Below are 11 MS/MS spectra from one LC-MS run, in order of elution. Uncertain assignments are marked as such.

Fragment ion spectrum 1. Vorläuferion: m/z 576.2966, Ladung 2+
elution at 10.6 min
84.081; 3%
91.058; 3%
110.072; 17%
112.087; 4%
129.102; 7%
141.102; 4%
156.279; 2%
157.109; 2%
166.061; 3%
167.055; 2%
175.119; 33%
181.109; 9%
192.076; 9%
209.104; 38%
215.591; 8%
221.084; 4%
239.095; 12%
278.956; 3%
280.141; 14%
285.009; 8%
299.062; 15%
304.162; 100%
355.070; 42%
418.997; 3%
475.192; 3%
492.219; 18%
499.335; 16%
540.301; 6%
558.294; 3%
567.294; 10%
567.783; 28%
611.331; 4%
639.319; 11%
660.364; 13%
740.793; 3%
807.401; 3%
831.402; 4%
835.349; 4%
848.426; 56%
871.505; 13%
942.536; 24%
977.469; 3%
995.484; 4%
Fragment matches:
y2	304.16
b7	848.43
y1	175.12
p-NH3^2+	567.78
b4	492.22
y5	660.36
p-H2O^2+	567.29
y8	995.48
imm. R-NH3	112.09
b7-NH3	831.40
b4-NH3	475.19
imm. K-NH3	84.08
b8	977.47
y1-H2O	157.11
Top hit: RYGDKLDER
Probability: 0.50
Likely co-fragmented peptide: AHASVADVPKR [z=2] - b2 209.10, b3 280.14, y4 499.34, y8 871.51, y9 942.54

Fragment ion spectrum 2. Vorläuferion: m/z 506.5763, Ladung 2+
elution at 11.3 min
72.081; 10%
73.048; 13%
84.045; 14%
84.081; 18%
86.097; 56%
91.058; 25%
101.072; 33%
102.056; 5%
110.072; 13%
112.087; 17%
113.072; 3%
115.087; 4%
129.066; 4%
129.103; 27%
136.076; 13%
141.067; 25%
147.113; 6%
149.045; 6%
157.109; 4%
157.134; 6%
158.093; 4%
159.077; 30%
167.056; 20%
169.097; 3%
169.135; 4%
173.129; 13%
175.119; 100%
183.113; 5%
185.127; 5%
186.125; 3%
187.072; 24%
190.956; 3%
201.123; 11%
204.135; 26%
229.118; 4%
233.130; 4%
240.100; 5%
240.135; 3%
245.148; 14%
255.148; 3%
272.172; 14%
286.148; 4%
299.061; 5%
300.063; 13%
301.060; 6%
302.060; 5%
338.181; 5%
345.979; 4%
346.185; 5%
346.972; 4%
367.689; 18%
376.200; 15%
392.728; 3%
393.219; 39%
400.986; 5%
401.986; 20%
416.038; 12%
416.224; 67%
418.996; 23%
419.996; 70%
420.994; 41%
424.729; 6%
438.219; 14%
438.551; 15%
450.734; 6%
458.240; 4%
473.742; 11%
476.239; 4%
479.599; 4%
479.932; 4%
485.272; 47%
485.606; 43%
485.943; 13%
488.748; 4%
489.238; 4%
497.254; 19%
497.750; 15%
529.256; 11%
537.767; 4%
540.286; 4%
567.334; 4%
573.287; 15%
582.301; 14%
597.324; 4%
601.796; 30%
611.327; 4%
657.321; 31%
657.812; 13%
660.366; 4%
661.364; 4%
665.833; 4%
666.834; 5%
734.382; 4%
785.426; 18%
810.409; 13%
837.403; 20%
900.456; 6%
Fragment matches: no ion series assigned
Top hit: not identified

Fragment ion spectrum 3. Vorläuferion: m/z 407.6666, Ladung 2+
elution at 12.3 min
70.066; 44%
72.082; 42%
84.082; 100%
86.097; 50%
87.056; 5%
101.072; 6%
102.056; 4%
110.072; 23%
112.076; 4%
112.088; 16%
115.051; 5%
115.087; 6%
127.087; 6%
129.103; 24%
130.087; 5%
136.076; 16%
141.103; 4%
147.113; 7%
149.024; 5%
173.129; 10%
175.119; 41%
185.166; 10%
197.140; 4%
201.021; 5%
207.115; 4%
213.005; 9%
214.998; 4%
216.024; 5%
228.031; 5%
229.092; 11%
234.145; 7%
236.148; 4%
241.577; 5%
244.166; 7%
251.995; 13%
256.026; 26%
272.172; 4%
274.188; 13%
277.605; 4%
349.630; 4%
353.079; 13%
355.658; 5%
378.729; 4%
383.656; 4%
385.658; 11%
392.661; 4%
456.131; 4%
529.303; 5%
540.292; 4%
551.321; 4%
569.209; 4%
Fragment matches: no ion series assigned
Top hit: not identified

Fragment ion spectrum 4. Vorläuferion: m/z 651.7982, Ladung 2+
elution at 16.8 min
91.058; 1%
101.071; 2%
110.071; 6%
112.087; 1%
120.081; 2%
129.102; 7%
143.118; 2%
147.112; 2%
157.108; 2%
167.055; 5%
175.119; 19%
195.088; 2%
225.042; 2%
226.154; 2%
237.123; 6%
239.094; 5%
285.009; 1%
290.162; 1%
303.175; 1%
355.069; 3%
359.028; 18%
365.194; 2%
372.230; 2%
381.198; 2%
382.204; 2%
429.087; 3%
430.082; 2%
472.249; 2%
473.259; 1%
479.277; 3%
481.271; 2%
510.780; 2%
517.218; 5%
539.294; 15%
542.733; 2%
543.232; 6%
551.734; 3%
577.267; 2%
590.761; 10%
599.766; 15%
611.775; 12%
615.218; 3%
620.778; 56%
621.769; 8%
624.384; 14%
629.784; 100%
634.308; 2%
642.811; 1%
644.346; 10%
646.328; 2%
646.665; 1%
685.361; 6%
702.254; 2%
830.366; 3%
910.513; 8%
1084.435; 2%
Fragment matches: no ion series assigned
Top hit: not identified

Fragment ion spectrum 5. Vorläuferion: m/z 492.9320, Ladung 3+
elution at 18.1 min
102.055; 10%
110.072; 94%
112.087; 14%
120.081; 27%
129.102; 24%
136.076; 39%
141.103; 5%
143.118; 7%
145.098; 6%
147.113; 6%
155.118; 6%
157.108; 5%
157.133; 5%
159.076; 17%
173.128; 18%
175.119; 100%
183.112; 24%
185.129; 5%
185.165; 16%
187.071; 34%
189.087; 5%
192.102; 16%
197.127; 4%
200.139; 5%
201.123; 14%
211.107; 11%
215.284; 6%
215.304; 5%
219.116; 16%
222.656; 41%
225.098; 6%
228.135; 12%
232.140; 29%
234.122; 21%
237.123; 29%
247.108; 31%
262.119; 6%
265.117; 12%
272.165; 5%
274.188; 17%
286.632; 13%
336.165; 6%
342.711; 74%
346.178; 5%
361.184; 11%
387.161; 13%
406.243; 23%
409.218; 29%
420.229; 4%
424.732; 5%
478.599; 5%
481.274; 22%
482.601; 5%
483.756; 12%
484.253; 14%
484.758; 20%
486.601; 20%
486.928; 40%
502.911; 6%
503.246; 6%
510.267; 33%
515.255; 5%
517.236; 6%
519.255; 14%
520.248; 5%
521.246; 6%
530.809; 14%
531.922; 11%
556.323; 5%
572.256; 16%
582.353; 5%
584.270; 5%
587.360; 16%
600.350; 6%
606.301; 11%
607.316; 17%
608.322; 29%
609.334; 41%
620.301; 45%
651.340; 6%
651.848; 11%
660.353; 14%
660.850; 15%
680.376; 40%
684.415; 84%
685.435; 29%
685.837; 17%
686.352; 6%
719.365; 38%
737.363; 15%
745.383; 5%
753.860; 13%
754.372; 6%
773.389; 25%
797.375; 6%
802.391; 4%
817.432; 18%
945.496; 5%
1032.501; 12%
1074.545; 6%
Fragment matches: no ion series assigned
Top hit: none found

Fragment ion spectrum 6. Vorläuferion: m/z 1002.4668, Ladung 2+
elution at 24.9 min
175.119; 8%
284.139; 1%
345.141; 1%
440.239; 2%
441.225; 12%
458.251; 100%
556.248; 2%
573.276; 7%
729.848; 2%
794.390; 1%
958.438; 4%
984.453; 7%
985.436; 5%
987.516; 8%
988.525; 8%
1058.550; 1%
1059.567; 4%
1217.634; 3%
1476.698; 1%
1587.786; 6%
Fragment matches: no ion series assigned
Top hit: unidentified

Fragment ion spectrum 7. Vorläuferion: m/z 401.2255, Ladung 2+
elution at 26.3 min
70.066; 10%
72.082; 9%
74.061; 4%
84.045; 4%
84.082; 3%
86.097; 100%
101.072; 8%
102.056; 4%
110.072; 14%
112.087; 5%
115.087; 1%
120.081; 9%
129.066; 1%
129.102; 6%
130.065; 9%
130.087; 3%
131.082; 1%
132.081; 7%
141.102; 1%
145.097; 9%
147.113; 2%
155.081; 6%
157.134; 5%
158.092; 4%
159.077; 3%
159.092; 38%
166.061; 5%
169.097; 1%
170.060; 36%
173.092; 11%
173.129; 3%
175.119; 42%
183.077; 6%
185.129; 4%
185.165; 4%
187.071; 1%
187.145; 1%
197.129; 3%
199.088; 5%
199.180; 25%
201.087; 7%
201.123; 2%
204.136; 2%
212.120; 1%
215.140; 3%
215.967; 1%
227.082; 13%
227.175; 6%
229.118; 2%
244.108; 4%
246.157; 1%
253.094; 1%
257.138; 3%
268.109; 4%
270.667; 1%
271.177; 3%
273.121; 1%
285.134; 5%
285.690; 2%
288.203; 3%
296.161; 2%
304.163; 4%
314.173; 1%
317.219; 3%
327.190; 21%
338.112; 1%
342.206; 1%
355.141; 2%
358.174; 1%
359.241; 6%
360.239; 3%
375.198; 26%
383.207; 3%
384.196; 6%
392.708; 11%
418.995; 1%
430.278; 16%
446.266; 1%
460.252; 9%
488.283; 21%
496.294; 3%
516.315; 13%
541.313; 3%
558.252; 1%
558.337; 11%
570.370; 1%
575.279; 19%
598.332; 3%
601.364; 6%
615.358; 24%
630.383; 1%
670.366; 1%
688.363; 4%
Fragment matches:
imm. L/I	86.10
y1	175.12
imm. W	159.09
y6	615.36
y4	430.28
y5	558.34
p-NH3^2+	392.71
imm. Q	101.07
y3	359.24
imm. R-NH3	112.09
y1-NH3	158.09
imm. Q-NH3	84.05
b2	244.11
y5-NH3	541.31
y2-NH3	271.18
y2	288.20
y6-NH3	598.33
b3-NH3	355.14
Top hit: WGQAALR
Probability: 0.90
Elemental formula: C36H56N12O9
Cleavages seen: 6 of 6

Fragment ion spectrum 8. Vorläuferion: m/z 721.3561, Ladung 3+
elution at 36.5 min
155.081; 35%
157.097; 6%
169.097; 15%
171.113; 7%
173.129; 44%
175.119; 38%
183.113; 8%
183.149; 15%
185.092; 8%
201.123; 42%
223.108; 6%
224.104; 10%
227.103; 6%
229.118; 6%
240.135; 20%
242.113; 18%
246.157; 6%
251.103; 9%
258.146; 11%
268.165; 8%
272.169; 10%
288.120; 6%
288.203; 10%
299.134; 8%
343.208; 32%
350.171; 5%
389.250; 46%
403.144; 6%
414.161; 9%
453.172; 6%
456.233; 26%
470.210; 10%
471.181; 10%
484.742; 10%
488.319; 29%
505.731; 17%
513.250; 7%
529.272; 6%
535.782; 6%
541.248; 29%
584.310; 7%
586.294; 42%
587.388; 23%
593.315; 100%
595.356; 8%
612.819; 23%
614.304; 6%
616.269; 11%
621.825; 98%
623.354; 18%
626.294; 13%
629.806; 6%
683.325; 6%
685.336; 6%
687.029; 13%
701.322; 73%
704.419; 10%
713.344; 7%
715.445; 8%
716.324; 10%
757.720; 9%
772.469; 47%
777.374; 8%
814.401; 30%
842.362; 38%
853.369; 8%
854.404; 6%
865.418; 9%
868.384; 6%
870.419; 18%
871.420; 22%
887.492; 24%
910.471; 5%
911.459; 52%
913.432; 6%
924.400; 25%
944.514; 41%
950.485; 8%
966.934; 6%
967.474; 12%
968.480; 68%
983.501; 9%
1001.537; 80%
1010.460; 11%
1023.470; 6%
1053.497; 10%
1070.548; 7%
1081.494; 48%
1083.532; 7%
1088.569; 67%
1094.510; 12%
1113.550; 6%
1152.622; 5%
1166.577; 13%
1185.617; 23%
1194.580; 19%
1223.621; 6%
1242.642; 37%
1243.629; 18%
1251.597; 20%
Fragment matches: no ion series assigned
Top hit: no reliable match
Several fragments fit a peptide of similar m/z: EVTGEDVGMEELGGAATHNSR [z=3] - y1 175.12, b2 229.12, y4 513.25, y5 614.30, y6 685.34, y9 870.42, y10 983.50

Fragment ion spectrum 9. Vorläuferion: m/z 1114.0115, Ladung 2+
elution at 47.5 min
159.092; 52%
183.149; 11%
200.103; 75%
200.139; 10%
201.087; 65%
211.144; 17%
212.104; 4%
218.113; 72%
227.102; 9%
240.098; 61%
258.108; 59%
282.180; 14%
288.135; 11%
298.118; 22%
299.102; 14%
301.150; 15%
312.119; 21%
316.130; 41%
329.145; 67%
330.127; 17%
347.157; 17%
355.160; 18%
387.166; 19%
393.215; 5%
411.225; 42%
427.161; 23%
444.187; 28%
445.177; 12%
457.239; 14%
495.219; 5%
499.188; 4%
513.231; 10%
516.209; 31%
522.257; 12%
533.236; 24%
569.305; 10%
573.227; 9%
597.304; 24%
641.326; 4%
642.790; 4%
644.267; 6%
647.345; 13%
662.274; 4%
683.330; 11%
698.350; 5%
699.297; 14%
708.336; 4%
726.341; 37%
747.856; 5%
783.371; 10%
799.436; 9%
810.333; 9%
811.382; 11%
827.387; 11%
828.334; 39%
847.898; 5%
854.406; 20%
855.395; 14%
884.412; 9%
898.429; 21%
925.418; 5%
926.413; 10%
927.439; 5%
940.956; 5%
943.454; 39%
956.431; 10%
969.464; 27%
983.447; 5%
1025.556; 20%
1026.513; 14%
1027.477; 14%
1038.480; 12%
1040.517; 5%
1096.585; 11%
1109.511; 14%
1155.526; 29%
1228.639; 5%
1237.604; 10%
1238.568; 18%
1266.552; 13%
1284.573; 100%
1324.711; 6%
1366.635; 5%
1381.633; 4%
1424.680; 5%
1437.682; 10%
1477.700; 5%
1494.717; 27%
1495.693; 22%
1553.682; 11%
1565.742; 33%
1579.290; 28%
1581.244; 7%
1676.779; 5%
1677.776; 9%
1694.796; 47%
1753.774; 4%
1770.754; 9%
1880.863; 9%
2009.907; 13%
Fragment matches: no ion series assigned
Top hit: unidentified

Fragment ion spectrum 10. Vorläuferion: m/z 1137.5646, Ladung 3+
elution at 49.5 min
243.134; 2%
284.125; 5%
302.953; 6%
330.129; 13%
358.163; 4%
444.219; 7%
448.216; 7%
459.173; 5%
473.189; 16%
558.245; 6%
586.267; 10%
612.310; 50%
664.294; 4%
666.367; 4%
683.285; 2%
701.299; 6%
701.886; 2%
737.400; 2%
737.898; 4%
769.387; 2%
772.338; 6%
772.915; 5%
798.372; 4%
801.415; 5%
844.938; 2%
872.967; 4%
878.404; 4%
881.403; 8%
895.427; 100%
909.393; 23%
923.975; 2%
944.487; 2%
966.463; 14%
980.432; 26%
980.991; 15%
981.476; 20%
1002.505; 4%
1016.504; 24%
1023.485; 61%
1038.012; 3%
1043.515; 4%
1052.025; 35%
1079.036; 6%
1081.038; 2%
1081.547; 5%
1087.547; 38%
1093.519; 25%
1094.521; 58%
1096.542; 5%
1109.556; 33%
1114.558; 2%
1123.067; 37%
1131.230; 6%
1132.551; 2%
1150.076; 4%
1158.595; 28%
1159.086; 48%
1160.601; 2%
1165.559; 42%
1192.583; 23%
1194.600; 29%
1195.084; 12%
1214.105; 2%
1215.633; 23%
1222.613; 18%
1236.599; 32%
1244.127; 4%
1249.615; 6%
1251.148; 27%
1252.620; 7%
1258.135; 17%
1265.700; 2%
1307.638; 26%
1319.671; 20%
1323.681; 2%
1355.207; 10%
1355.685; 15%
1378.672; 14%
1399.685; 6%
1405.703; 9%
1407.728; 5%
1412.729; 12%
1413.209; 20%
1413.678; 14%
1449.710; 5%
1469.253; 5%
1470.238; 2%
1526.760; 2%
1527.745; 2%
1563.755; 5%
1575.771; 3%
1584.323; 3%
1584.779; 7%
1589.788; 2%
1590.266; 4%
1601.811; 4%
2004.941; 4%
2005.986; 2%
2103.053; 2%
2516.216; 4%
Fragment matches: no ion series assigned
Top hit: unknown

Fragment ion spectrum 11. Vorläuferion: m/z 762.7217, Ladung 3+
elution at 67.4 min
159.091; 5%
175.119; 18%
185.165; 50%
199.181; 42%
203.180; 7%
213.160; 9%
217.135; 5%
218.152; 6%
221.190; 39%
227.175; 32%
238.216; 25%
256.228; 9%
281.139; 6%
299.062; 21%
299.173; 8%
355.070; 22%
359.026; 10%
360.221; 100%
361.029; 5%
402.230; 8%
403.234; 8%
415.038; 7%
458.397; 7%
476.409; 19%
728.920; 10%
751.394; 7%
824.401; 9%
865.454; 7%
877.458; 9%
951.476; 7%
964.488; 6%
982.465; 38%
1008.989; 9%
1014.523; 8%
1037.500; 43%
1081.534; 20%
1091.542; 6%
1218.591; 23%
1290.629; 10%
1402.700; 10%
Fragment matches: no ion series assigned
Top hit: no confident match

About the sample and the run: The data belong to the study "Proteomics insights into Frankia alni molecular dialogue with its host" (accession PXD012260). Sampled organism(s): Frankia alni ACN14a. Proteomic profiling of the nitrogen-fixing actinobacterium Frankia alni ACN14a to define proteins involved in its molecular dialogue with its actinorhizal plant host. Sample details: strain: ACN14a. Protein digestion was performed with trypsin. The spectra were recorded on Q Exactive.